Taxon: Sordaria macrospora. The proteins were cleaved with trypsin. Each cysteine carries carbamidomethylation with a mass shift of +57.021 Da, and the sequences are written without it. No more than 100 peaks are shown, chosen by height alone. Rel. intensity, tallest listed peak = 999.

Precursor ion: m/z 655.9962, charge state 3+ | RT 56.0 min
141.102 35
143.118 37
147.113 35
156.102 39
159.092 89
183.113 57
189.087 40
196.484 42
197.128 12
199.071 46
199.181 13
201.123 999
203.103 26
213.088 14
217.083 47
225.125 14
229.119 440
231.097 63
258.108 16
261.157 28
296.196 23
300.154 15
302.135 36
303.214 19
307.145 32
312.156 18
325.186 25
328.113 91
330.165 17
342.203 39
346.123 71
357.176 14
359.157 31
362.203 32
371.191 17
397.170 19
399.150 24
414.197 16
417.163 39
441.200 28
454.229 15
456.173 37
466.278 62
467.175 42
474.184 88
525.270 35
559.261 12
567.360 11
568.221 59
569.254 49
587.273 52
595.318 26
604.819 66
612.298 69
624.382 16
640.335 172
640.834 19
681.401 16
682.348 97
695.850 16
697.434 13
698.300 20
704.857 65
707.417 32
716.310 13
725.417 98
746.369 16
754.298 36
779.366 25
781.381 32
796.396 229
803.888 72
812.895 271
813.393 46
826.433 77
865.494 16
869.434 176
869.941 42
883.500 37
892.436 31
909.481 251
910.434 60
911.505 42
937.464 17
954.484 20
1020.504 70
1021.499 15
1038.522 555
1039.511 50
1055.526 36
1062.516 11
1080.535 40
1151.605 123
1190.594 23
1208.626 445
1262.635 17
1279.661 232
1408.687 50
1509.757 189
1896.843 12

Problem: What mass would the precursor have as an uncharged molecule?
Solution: A neutral mass of 1964.967 Da follows from (m/z − 1.00728) × 3.

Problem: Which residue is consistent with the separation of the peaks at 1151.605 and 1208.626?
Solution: The step is 57.021; glycine (G) has residue mass 57.021 and matches it.

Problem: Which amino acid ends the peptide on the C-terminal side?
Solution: Lysine (K)

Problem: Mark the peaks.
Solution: y1 (147.113) | internal DT-CO (189.087) | internal DT-H2O (199.071) | a2 (201.123) | internal TE-CO (203.103) | internal TE-H2O (213.088) | internal DT (217.083) | b2 (229.119) | internal TE (231.097) | internal EAG (258.108) | internal GIE (300.154) | internal TEA (302.135) | y2 (303.214) | internal IDT-H2O (312.156) | internal DTE-H2O (328.113) | internal IDT (330.165) | b3 (342.203) | internal DTE (346.123) | internal ELN (357.176) | internal TEAG (359.157) | internal EAGI (371.191) | internal DTEA (417.163) | y3 (466.278) | y4 (595.318) | y10²⁺ (604.819) | y11²⁺ (640.335) | y11²⁺ M+1 (640.834) | y5 (682.348) | y12-H2O²⁺ (695.850) | y12²⁺ (704.857) | y13-H2O²⁺ (746.369) | y6-NH3 (779.366) | y6 (796.396) | y14-H2O²⁺ (803.888) | y14²⁺ (812.895) | y14²⁺ M+1 (813.393) | y15²⁺ (869.434) | y15²⁺ M+1 (869.941) | y7 (909.481) | b16²⁺ (910.434) | y8-H2O (1020.504) | y8-H2O M+1 (1021.499) | y8 (1038.522) | y9 (1151.605) | y10 (1208.626) | y11-NH3 (1262.635) | y11 (1279.661) | y13 (1509.757)

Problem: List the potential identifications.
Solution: {"DLIDTEAGIELNSEYRK": "99%"}
Looks chimeric with: IRSPLGTWTQTLSYTNK (3+, m/z 656.02): y2 (261.157) | y3 (362.203) | y4 (525.270) | b5 (567.360) | y5 (612.298) | b6 (624.382) | y7 (826.433) | b8 (911.505) | y8 (954.484)